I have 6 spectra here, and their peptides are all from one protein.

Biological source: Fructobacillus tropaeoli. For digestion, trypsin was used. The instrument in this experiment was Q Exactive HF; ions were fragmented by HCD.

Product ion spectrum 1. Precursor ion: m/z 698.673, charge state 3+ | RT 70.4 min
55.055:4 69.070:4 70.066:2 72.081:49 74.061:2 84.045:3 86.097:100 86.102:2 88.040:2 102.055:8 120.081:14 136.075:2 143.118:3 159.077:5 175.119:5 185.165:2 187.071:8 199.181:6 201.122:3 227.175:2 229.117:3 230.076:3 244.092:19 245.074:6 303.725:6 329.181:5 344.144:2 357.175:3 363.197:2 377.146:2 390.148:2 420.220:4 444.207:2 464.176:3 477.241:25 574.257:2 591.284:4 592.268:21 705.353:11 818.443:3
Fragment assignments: 72.081 is imm V; 74.061 is imm T; 84.045 is imm E-H2O; 86.097 is imm L/I; 88.040 is a_1; 102.055 is imm E; 120.081 is imm F; 159.077 is a_2; 175.119 is y_1; 187.071 is b_2; 199.181 is int. IL-CO; 201.122 is int. LS; 227.175 is int. IL; 229.117 is int. DI; 230.076 is int. ND; 244.092 is b_3; 245.074 is int. DE; 329.181 is a_4; 344.144 is int. DID; 357.175 is b_4; 363.197 is y_3; 377.146 is int. FND; 420.220 is y_4; 444.207 is b_5; 464.176 is int. SFND; 477.241 is y_5; 574.257 is y_6-H2O; 592.268 is y_6; 705.353 is y_7; 818.443 is y_8
Candidate sequences:
1. DAGLSFNDIDEVILN[Deamidated]GGSTR: high, 99%

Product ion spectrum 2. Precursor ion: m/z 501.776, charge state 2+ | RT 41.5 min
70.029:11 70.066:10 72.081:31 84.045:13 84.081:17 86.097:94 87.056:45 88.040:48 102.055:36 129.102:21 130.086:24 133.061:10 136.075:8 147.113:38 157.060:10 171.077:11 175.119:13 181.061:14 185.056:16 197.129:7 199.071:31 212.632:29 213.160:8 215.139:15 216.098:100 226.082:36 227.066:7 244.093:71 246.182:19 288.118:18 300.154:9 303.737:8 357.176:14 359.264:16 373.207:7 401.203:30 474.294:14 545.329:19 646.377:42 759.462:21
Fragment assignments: 72.081 is imm V; 84.045 is imm E-H2O; 84.081 is imm K-NH3; 86.097 is imm L/I; 87.056 is a_1; 88.040 is imm D; 102.055 is imm E; 129.102 is y_1-H2O; 130.086 is y_1-NH3; 147.113 is y_1; 197.129 is int. LT-H2O; 213.160 is int. LV; 215.139 is int. LT; 216.098 is a_2; 226.082 is b_2-H2O; 227.066 is b_2-NH3; 244.093 is b_2; 246.182 is y_2; 288.118 is int. TAD; 300.154 is int. ADL; 357.176 is b_3; 359.264 is y_3; 401.203 is int. LTAD; 474.294 is y_4; 545.329 is y_5; 646.377 is y_6; 759.462 is y_7
Candidate sequences:
1. NELTADLVK: high, 99%

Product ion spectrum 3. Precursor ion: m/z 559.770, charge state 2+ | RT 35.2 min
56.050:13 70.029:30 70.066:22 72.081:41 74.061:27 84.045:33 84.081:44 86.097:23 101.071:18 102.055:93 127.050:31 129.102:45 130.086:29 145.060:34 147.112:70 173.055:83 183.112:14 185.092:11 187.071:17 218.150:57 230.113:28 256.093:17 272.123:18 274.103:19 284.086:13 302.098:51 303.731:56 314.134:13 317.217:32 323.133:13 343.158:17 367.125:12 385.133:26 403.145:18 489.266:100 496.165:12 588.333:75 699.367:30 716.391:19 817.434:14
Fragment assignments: 72.081 is imm V; 74.061 is imm T; 84.045 is imm E-H2O; 84.081 is imm K-NH3; 101.071 is imm Q; 102.055 is imm E; 129.102 is y_1-H2O; 130.086 is y_1-NH3; 145.060 is a_2; 147.112 is y_1; 173.055 is b_2; 187.071 is int. GE; 218.150 is y_2; 230.113 is int. TQ; 272.123 is int. VGD; 274.103 is a_3; 284.086 is b_3-H2O; 302.098 is b_3; 317.217 is y_3; 343.158 is int. GDVA; 385.133 is b_4-H2O; 403.145 is b_4; 489.266 is y_5; 588.333 is y_6; 699.367 is y_7-NH3; 716.391 is y_7; 817.434 is y_8
Candidate sequences:
1. N[Deamidated]GETQVGDVAK: high, 99%

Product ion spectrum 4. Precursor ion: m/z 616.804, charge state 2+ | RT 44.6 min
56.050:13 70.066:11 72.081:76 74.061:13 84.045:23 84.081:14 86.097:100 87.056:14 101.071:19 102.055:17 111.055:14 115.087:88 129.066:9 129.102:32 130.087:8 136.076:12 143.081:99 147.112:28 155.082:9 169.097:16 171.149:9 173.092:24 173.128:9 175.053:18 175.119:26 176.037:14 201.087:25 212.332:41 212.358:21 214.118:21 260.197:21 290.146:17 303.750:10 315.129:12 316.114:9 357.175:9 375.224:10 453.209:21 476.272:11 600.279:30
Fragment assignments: 74.061 is imm T; 84.045 is imm E-H2O; 84.081 is imm K-NH3; 86.097 is imm L/I; 102.055 is imm E; 115.087 is a_2; 129.102 is y_1-H2O; 130.087 is y_1-NH3; 143.081 is b_2; 147.112 is y_1; 214.118 is b_3; 260.197 is y_2; 316.114 is int. AED; 375.224 is y_3; 476.272 is y_4
Candidate sequences:
1. AAAEDADLTDLK: high, 99%

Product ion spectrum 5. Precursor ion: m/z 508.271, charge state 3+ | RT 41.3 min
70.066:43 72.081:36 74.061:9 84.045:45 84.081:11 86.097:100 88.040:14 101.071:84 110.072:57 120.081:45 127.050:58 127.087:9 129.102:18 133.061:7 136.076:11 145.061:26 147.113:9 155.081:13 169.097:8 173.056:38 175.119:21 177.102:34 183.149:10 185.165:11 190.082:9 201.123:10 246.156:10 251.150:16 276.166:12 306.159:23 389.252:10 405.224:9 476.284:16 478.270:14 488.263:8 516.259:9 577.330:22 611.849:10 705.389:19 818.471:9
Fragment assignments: 70.066 is imm P; 74.061 is imm T; 84.045 is imm Q-NH3; 86.097 is imm L/I; 88.040 is imm D; 101.071 is imm Q; 110.072 is imm H; 127.087 is int. GP-CO; 145.061 is a_2; 155.081 is int. GP; 173.056 is b_2; 175.119 is y_1; 201.123 is int. SL; 251.150 is int. LH; 276.166 is y_2; 389.252 is y_3; 405.224 is int. GPLH; 476.284 is y_4; 478.270 is y_8++; 577.330 is y_5; 611.849 is y_11++; 705.389 is y_6; 818.471 is y_7
Candidate sequences:
1. GDQGPLHLQTSLTR: high, 99%

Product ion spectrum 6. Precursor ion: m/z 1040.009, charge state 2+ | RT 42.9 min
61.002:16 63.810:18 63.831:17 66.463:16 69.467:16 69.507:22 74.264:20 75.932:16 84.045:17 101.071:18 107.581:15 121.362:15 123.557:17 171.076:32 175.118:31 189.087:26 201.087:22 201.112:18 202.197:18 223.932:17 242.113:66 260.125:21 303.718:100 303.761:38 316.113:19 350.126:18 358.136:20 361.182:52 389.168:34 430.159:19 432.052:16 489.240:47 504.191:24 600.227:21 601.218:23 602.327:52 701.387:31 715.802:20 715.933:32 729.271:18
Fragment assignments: 84.045 is imm E-H2O; 101.071 is imm Q; 171.076 is b_2-H2O; 175.118 is y_1; 189.087 is b_2; 201.087 is int. AE; 242.113 is b_3-H2O; 260.125 is b_3; 316.113 is int. AED; 358.136 is int. DNQ; 361.182 is y_3; 389.168 is b_4; 430.159 is int. AEDN; 489.240 is y_4; 504.191 is b_5; 600.227 is b_6-H2O; 601.218 is b_6-NH3; 602.327 is y_5; 701.387 is y_6; 729.271 is b_7-NH3
Candidate sequences:
1. STAEDNQPAVDIHVLQGER: high, 99%

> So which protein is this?
Chaperone protein DnaK (dnaK, A0ABN9YJH5).

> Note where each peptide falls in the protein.
NGETQVGDVAK (44-54), GDQGPLHLQTSLTR (260-273), NELTADLVK (277-285), DAGLSFNDIDEVILNGGSTR (297-316), STAEDNQPAVDIHVLQGER (398-416), AAAEDADLTDLK (550-561).

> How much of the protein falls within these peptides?
85 of 615 residues covered (14%).